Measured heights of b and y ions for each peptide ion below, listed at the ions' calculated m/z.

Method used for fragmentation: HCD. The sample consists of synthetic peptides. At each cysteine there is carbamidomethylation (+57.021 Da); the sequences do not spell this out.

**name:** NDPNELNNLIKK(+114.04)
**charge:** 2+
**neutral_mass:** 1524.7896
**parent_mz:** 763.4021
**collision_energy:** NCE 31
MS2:
[230.077,0.08] b2 | [261.156,0.21] y1 | [389.251,0.28] y2
[502.335,0.09] y3 | [570.215,0.07] b5 | [615.419,0.04] y4
[648.867,1.00] y10++ | [683.299,0.03] b6 | [706.381,0.08] y11++
[729.462,0.06] y5 | [843.505,0.16] y6 | [956.589,0.17] y7
[1085.631,0.07] y8 | [1199.674,0.05] y9 | [1296.727,0.11] y10
//

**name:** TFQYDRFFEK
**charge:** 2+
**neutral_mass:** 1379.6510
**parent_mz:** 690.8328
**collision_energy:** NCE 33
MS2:
[147.113,0.44] y1 | [249.123,0.38] b2 | [276.155,0.16] y2
[377.182,0.13] b3 | [406.190,0.03] b6++ | [423.224,0.10] y3
[479.725,0.03] b7++ | [566.775,0.26] y8++ | [570.292,0.06] y4
[640.309,0.26] y9++ | [726.393,0.24] y5 | [811.373,0.12] b6
[841.420,0.31] y6 | [958.442,0.18] b7 | [1004.484,1.00] y7
[1105.510,0.18] b8 | [1132.542,0.86] y8 | [1234.553,0.26] b9
[1279.611,0.04] y9
//

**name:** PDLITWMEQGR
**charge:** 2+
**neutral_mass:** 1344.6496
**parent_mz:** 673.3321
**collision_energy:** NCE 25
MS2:
[175.119,0.03] y1 | [213.087,0.25] b2 | [232.140,0.04] y2
[326.171,0.51] b3 | [360.199,0.05] y3 | [439.255,0.23] b4
[489.242,0.13] y4 | [540.303,0.12] b5 | [620.282,0.23] y5
[726.382,0.07] b6 | [806.361,0.35] y6 | [857.423,0.03] b7
[907.409,1.00] y7 | [1020.493,0.23] y8 | [1114.524,0.03] b9
[1133.577,0.14] y9 | [1171.545,0.01] b10 | [1248.604,0.09] y10
//

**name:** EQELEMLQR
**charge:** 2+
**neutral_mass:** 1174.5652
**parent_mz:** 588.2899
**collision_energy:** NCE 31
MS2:
[175.119,0.18] y1 | [258.108,0.14] b2 | [303.178,0.20] y2
[387.151,0.08] b3 | [416.262,0.32] y3 | [547.302,0.75] y4
[676.345,1.00] y5 | [789.429,0.62] y6 | [918.471,0.78] y7
//

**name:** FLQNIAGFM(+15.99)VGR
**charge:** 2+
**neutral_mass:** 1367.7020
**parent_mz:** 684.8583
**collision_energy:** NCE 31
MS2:
[175.119,0.12] y1 | [232.140,0.11] y2 | [261.160,0.18] b2
[331.209,0.06] y3 | [377.189,0.02] y7++ | [389.218,0.13] b3
[478.244,0.09] y4 | [503.261,0.21] b4 | [554.782,0.04] y10++
[616.345,0.14] b5 | [625.313,0.10] y5 | [682.334,0.59] y6
[687.382,0.03] b6 | [753.371,1.00] y7 | [866.455,0.22] y8
[980.498,0.34] y9 | [1108.557,0.16] y10
//